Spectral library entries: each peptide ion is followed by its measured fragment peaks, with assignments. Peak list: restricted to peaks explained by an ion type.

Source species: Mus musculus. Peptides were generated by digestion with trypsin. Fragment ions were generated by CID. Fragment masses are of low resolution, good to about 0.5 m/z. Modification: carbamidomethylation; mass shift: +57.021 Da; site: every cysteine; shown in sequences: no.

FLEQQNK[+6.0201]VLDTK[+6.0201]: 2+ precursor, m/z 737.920
254.15 827 y2
261.18 115 b2
369.21 285 y3
390.06 130 b3
482.16 316 y4
543.27 252 y9(2+)
581.30 165 y5
629.44 107 b5-17
646.13 86 b5
876.27 79 b7-18
894.58 182 b7
895.52 122 b7 13C
975.54 139 b8-18
976.47 160 b8-17
993.46 480 b8
1197.59 246 y10-17
1214.76 178 y10
1215.71 110 y10 13C
1221.64 999 b10
1222.62 492 b10 13C
1322.73 117 b11
Confidence: confident, 99%